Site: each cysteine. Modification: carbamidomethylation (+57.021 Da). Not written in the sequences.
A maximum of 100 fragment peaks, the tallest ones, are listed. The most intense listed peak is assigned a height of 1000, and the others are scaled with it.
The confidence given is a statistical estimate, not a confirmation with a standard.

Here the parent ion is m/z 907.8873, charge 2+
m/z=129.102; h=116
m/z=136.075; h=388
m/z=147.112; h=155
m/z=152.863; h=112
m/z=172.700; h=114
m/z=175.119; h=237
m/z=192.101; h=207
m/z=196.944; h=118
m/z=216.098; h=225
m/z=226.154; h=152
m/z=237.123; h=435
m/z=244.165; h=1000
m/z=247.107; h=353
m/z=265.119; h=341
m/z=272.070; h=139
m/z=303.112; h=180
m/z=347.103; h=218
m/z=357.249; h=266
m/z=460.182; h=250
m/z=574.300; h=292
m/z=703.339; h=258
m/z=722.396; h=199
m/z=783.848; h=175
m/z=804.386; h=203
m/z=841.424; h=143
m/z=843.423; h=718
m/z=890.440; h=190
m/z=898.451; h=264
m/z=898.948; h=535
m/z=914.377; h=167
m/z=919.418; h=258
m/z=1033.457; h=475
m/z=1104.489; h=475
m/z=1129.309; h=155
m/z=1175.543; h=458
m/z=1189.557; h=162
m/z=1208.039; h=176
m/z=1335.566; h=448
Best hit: YTSQCAANDTEGCLPK
Posterior probability: 99%
Modifications: only the fixed ones
Elemental formula: C73H115N21O29S2
Error: -0.6 ppm
Matched intensity: 65%
Neutral mass: 1813.760 Da
Order not fixed by the main ion series: Y1-T2, S3-Q4, G12-C13
Fragment assignments:
* 129.102 = y1-H2O
* 136.075 = Imm-Y
* 147.112 = y1
* 216.098 = internal-SQ
* 226.154 = y2-H2O
* 237.123 = a2
* 244.165 = y2
* 247.107 = b2-H2O
* 265.119 = b2
* 303.112 = internal-CAA
* 347.103 = internal-EGC
* 357.249 = y3
* 460.182 = internal-EGCL
* 574.300 = y5
* 703.339 = y6
* 804.386 = y7
* 919.418 = y8
* 1033.457 = y9
* 1104.489 = y10
* 1175.543 = y11
* 1335.566 = y12

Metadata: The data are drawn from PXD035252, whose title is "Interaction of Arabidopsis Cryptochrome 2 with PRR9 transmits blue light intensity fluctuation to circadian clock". Species of origin: Arabidopsis thaliana. Recorded for this sample: genotype: PRR9:PRR9-GFP transgenic; material: seedlings; treatment: blue light 40 µmol m-2 s-1; time: 5 h blue light from ZT0 (ZT5); medium: MS medium with 3% sucrose; extract: GFP-Trap immunoprecipitation of PRR9-GFP, on-bead trypsin digest. Enzyme used for proteolysis: trypsin. Spectra were recorded on Orbitrap Fusion Lumos using HCD fragmentation.